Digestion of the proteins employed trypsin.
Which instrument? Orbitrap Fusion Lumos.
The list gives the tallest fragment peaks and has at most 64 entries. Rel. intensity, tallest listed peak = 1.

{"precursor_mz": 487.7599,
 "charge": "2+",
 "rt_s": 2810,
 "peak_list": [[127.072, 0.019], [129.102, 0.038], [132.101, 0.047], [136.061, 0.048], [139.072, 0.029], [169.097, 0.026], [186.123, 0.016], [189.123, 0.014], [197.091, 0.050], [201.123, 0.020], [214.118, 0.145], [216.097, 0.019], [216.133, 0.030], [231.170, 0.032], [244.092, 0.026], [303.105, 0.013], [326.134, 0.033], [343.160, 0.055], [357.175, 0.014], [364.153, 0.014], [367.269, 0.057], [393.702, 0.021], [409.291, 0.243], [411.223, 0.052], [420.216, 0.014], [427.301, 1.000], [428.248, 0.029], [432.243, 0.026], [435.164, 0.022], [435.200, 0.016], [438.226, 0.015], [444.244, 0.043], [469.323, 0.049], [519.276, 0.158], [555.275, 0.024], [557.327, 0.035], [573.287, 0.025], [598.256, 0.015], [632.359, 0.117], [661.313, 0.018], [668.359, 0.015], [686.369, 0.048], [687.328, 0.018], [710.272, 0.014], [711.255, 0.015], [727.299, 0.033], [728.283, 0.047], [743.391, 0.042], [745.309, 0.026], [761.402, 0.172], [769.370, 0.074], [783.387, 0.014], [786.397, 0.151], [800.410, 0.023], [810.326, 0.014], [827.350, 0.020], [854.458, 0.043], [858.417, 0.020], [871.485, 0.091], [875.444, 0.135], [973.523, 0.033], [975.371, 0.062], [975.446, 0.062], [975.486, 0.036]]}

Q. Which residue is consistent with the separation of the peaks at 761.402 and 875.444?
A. Difference 114.042, in line with asparagine (N) (residue mass 114.043).

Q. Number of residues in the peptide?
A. Residues: 9.

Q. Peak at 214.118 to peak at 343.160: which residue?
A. Difference 129.042, in line with glutamate (E) (residue mass 129.043).

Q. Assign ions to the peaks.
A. y2 +IG 189.12, y4 +KD 432.24, y5 +S 519.28, y6 +L 632.36, y7 +E 761.40, y8 +N 875.44, y8^2 438.23, b2 +VN 214.12, b3 +E 343.16, b7 786.40, b7^2 393.70, y7-18 743.39, y8-17 858.42, b2-17 197.09, b3-17 326.13, b7-17 769.37, a2 186.12, internal NEL 357.18, internal LSKD 444.24

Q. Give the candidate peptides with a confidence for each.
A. VNELSKDIG
ID confidence: secure

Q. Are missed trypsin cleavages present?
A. 1, located after K6.

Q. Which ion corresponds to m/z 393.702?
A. mz=393.702; ion=b7^2; description=the first 7 residues (VNELSKD), charge 2+

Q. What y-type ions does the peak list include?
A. y2, y4, y5, y6, y7 and y8.

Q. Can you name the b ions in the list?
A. b2, b3 and b7.